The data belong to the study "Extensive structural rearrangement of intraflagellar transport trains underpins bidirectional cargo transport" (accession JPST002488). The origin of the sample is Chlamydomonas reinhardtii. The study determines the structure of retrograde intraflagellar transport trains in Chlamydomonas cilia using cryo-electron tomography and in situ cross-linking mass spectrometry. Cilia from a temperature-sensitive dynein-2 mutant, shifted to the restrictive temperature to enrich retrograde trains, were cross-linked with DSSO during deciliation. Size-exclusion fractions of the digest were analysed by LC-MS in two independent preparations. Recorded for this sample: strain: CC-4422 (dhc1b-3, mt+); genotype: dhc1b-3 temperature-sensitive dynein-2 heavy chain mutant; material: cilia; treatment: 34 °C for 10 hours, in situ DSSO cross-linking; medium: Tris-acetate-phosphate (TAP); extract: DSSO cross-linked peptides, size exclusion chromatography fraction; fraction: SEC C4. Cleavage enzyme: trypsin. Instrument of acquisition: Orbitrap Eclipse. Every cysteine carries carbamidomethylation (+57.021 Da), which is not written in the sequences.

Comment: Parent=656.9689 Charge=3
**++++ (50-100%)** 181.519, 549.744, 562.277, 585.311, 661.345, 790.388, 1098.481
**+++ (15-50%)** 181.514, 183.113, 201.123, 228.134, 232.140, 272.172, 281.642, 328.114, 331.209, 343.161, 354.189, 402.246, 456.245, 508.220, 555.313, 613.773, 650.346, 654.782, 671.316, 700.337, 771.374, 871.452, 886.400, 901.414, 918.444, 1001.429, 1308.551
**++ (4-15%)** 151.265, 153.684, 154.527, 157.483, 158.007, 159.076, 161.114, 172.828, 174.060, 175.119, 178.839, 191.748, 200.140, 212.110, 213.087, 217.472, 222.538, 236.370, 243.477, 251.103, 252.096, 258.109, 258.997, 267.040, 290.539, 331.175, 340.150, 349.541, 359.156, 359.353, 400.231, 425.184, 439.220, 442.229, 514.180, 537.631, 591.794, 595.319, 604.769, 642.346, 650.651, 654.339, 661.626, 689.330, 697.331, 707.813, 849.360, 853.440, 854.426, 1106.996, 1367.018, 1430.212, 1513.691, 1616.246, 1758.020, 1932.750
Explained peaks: y1 +R at 175.12; y2 +G at 232.14; y3 +V at 331.21; y4 +A at 402.25; y5 +C at 562.28; y5++ at 281.64; y6 +V at 661.35; y6++ at 331.18; y7 +E at 790.39; y8 +Q at 918.44; y12++ at 697.33; b8 at 689.33; b9 +C at 849.36; b13 at 1308.55; y8-NH3 at 901.41; b8-H2O at 671.32; int. AVG at 228.13; int. TQE at 359.16
Candidate sequences:
1. VGMGSGSICTTQEVCAVGR: 99%
Elemental formula: C77H133N25O29S3
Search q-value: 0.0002
From protein: Inosine-5'-monophosphate dehydrogenase (CHLRE_14g614300v5, A8JAP7)
Organism: Chlamydomonas reinhardtii
Neutral mass: 1967.885 Da
Order not fixed by the main ion series: V1-S7